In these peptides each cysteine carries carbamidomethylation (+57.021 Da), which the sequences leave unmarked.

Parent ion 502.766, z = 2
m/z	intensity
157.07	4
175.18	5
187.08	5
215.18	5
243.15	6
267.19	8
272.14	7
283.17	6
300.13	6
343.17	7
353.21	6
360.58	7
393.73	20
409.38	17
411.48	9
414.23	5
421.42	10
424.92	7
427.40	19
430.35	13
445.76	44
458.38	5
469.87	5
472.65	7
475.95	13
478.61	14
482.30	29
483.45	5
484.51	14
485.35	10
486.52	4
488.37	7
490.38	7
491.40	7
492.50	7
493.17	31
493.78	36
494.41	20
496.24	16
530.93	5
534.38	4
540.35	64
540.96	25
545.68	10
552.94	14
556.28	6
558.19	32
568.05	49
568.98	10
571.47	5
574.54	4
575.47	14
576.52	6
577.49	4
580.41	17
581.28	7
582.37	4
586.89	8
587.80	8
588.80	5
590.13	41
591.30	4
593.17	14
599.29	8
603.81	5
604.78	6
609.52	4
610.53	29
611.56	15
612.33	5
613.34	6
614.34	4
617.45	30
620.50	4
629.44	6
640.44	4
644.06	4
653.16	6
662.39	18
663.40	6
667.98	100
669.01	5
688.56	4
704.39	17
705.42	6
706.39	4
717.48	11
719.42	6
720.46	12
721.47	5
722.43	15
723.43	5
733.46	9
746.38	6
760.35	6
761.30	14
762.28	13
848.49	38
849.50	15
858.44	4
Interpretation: GVDASSIVEK
ID confidence: very likely
Modifications: none
Molecular formula: C42H73N11O17
Calculated monoisotopic mass: 1003.5186 Da
Share of listed intensity explained: 15%
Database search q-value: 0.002
Precursor neutral mass: 1003.517 Da
Peak annotations: {"157.07": "b2", "272.14": "b3", "343.17": "b4", "430.35": "b5", "488.37": "y4", "493.78": "parent-H2O++", "575.47": "y5", "576.52": "y5 isotope", "662.39": "y6", "663.40": "y6 isotope", "733.46": "y7", "848.49": "y8", "849.50": "y8 isotope", "858.44": "b9"}

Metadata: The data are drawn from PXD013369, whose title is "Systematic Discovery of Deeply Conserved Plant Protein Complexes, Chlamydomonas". The specimen is from Chlamydomonas reinhardtii. The sample: run type: fraction series; strain: UTEX 2337 (cell wall-less); material: whole cells; extract: nuclear extract (CelLytic PN kit); method: size exclusion fractionation (BioSep-SEC-s4000), Orbitrap Fusion; fraction: 27. Protein cleavage by trypsin. Expect fragment mass errors of up to 0.5 m/z.